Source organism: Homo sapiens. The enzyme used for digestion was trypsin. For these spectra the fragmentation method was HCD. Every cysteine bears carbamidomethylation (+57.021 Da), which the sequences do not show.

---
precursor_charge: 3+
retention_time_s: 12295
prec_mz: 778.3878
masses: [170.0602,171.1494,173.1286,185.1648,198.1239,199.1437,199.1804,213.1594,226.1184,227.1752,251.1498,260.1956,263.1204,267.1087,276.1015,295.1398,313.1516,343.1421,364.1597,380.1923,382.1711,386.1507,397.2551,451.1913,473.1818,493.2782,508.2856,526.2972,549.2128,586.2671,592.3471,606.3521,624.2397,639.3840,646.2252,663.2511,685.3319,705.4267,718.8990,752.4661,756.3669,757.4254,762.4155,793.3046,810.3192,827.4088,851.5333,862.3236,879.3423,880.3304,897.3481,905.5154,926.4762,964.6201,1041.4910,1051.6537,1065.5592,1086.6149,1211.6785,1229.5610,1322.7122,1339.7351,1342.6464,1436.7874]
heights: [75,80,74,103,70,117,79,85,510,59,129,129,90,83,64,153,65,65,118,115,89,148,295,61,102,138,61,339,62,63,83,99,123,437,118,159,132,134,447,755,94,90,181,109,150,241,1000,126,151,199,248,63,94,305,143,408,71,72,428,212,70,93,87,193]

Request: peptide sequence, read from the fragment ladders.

The neutral mass calculated from the precursor m/z 778.3878 and charge 3+ is 2332.142 Da.

y series read C-terminus first; origin at water plus a proton (19.018):
y2 260.1956: +241.1778 = a gap that fits K + L/I (order open)
y3 397.2551: +137.0595 = H
y4 526.2972: +129.0421 = E
y5 639.3840: +113.0868 = L/I
y6 752.4661: +113.0821 = L/I
y7 851.5333: +99.0672 = V
y8 964.6201: +113.0868 = L/I
y9 1051.6537: +87.0336 = S
y10 1211.6785: +160.0248 = C(+57.02)
y11 1339.7351: +128.0566 = Q
y12 1436.7874: +97.0523 = P
Last y ion to MH+: 896.36 = an unresolved gap

b series, N-terminal end first, starting from the mass of a proton (1.007):
b ion 549.2128: +548.2055 = an unresolved gap
b ion 663.2511: +114.0383 = N
b ion 810.3192: +147.0681 = F
b ion 897.3481: +87.0289 = S

Result: [548.2055]NFSPQCSLVLLEH[241.1778], incomplete where a mass is shown. Leu and Ile weigh the same, so both are written L.

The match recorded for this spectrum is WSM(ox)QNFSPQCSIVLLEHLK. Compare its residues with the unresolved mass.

The gap of 548.2055 is WSM(ox)Q, calculated 548.205.
The gap of 241.1778 is LK, calculated 241.179.
Calculated mass 2332.134 Da; observed 2332.142 Da.

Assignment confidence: near certain
Peaks accounted for:
y2 260.1956
y3 397.2551
y4 526.2972
y5 639.3840
y6 752.4661
y7 851.5333
y8 964.6201
y9 1051.6537
y10 1211.6785
y10²⁺ 606.3521
y11 1339.7351
y12 1436.7874
y12²⁺ 718.8990
y13²⁺ 762.4155
b4 549.2128
b5 663.2511
b6 810.3192
b7 897.3481
y4-H2O 508.2856
y11-NH3 1322.7122
b5-NH3 646.2252
b6-NH3 793.3046
b7-H2O 879.3423
b7-NH3 880.3304
int IV-CO 185.1648
int PQ-CO 198.1239
int LL-CO 199.1804
int IV 213.1594
int PQ 226.1184
int LL 227.1752
int HL 251.1498
int EH 267.1087
int M(ox)Q 276.1015
int SPQ-H2O 295.1398
int SPQ 313.1516
int LEH 380.1923
int PQC 386.1507
int SPQC 473.1818
int LLEH 493.2782
int PQCSI 586.2671
int PQCSIV 685.3319